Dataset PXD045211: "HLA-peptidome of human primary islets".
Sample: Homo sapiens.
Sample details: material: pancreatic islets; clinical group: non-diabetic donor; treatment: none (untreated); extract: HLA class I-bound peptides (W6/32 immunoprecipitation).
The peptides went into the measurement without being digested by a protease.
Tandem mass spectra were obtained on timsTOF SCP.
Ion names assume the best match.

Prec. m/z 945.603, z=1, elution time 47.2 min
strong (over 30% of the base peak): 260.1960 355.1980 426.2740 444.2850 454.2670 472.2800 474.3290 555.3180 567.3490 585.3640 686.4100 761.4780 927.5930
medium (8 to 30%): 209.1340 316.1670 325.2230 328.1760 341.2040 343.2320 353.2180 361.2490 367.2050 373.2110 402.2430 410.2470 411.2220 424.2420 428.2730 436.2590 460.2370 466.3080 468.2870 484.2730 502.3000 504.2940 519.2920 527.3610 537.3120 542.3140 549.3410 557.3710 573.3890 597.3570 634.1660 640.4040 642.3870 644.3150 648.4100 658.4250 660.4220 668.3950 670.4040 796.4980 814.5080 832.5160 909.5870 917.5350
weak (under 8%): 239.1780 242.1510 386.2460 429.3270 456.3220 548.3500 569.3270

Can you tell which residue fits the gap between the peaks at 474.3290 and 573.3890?
Observed difference: 99.0600. Matching residue: valine (V). Residue mass: 99.0684.

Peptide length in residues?
It has 9 residues.

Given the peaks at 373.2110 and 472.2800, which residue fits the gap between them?
gap=99.0690; residue=valine (V); residue mass=99.0684

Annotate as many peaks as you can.
y2 at 260.20 | y3-18 at 343.23 | b4-18 at 355.20 | y3 at 361.25 | b4 at 373.21 | a5 at 444.29 | b5-18 at 454.27 | y4-18 at 456.32 | b5 at 472.28 | y4 at 474.33 | a6 at 557.37 | b6-18 at 567.35 | y5 at 573.39 | b6 at 585.36 | y6 at 660.42 | b7-18 at 668.40 | b7 at 686.41 | y7 at 761.48 | b8-18 at 796.50 | b8 at 814.51 | precursor-18 at 927.59

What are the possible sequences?
ALTSVLTKI
Est. probability: 0.99

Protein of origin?
Ankyrin-3 (ANK3, Q12955), residues 4153 to 4161.

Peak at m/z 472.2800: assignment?
At m/z 472.2800: b5, corresponding to the first 5 residues (ALTSV), charge 1+.